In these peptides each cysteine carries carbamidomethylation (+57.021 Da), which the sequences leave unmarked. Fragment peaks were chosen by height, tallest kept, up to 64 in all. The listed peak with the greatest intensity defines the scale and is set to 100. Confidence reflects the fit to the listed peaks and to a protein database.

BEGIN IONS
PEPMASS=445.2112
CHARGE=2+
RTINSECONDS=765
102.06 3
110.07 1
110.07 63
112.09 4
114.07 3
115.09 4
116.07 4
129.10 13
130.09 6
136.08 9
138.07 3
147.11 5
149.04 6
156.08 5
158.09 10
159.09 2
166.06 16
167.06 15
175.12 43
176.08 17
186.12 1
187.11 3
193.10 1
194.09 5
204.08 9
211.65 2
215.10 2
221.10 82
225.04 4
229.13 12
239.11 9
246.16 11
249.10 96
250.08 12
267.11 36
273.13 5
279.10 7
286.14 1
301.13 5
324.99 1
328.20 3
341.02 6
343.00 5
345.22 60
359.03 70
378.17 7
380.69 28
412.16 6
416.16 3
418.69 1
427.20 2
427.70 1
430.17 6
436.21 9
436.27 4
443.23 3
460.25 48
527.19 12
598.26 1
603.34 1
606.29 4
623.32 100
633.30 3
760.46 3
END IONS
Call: EHYDVAR, 0.99
Modified residues: none
Mass error: -1.3 ppm
Intensity explained: 66%
Bond coverage: 6 of 6
Observed mass: 888.408 Da
Peptide ends: one end was not made by the enzyme
Order not shown by the fragments: none
Peak identities: {"623.32": "y5", "249.10": "b2-H2O", "110.07": "immonium H", "345.22": "y3", "460.25": "y4", "175.12": "y1", "267.11": "b2", "380.69": "y6++", "527.19": "b4-H2O", "229.13": "y2-NH3", "246.16": "y2", "158.09": "y1-NH3", "136.08": "immonium Y", "239.11": "a2", "436.21": "p-H2O++", "378.17": "int YDV", "279.10": "int YD", "430.17": "b3", "412.16": "b3-H2O", "273.13": "int HY-CO", "301.13": "int HY", "606.29": "y5-NH3", "112.09": "immonium R-NH3", "328.20": "y3-NH3", "187.11": "int DV-CO", "443.23": "y4-NH3", "102.06": "a1", "416.16": "int HYD", "215.10": "int DV", "286.14": "int DVA"}

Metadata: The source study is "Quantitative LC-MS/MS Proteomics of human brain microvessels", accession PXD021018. Material from Homo sapiens was analysed. Recorded for this sample: material: brain microvessels; extract: tryptic peptides (FASP). Proteins were proteolysed with trypsin. The instrument was Q Exactive HF, and the fragmentation method was HCD.